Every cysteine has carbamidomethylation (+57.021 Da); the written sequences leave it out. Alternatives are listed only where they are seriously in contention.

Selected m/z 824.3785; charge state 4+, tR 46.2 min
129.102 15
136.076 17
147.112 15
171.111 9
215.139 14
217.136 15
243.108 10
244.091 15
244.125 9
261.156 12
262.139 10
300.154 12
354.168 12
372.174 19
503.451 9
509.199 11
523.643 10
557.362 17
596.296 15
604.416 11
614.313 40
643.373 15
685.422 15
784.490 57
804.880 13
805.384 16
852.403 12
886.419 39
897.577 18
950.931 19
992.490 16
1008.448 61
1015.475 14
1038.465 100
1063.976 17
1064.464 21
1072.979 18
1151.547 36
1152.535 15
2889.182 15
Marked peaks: y1 +K = 147.112, y2 +D = 262.139, y7 = 852.403, y8 +Y = 1015.475, y9 +H = 1152.535, y14++ = 804.880, y15++ +Y = 886.419, y16++ +E = 950.931, y17++ +D = 1008.448, b10 = 1038.465, b11 +I = 1151.547, y1-H2O = 129.102, y2-H2O = 244.125, y18-NH3++ = 1063.976, a2 = 217.136, internal QD = 244.091, imm(Y) = 136.076, y14++ iso1 = 805.384
Best match: MLLEHGADGNIQDEYGNTALHYAIYNEDK
Confidence: fairly high
Runners-up: none in contention
Theoretical neutral mass: 3293.4935 Da; Share of listed intensity explained: 54%; Backbone bonds with an ion: 11 of 28

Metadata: Source organism: Homo sapiens. Fragment ions were generated by HCD.